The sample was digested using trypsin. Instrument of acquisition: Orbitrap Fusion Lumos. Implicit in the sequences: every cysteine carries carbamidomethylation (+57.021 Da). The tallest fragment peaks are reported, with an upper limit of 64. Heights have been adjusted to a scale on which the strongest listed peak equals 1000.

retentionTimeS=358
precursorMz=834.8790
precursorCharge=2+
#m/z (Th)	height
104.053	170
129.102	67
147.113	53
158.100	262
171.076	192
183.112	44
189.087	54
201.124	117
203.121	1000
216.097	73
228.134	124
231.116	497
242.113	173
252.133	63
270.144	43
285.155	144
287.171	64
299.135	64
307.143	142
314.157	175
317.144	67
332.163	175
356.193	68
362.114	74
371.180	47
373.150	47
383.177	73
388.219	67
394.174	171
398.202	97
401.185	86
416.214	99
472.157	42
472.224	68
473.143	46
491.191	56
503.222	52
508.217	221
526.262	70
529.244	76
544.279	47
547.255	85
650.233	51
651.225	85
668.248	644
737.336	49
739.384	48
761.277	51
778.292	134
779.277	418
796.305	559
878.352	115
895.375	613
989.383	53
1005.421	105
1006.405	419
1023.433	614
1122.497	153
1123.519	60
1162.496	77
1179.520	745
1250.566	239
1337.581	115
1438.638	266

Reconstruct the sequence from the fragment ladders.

Neutral mass 1667.743 Da (precursor m/z 834.8790, 2+).

From the C-terminus, the y series, with water plus one proton (19.018) as its origin:
y1 147.113: +128.095 = K
y2 307.143: +160.030 = C(+57.02)
y3 394.174: +87.031 = S
y4 508.217: +114.043 = N
y5 668.248: +160.031 = C(+57.02)
y6 796.305: +128.057 = Q
y7 895.375: +99.070 = V
y8 1023.433: +128.058 = Q
y9 1122.497: +99.064 = V
y10 1179.520: +57.023 = G
y11 1250.566: +71.046 = A
y12 1337.581: +87.015 = S
y13 1438.638: +101.057 = T
Remaining mass between the last y ion and MH+: 230.11 = a gap that could be M + V

The b series is read from the N-terminus and starts from a proton (1.007):
b2 231.116: +230.109 = a gap that could be E + T, or M + V
b3 332.163: +101.047 = T
b 547.255: +215.092 = a gap that could be N + T, or Q + S

Together the steps give <gap 230.109>TSAGVQVQCNSCK, with each open stretch written as its mass.

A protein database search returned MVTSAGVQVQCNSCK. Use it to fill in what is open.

Gap 230.109 -> MV (230.109)
Calculated mass 1667.743 Da; observed 1667.743 Da.

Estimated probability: 99%
Fragment annotation:
ion	m/z
imm M	104.053
y1-H2O+	129.102
y1+	147.113
int(TS-H2O)	171.076
int(VT-H2O)	183.112
int(TS)	189.087
int(VT)	201.124
a2+	203.121
int(SAG)	216.097
int(VQ)	228.134
b2+	231.116
int(GVQ)	285.155
y2+	307.143
int(TSAG)	317.144
b3+	332.163
int(QVQ)	356.193
int(CNS)	362.114
y3+	394.174
b4-H2O+	401.185
b5-H2O+	472.224
y4-NH3+	491.191
y4+	508.217
b6-H2O+	529.244
b6+	547.255
y5-H2O+	650.233
y5-NH3+	651.225
y5+	668.248
y6-H2O+	778.292
y6-NH3+	779.277
y6+	796.305
y7-NH3+	878.352
y7+	895.375
y8-H2O+	1005.421
y8-NH3+	1006.405
y8+	1023.433
y9+	1122.497
y10-NH3+	1162.496
y10+	1179.520
y11+	1250.566
y12+	1337.581
y13+	1438.638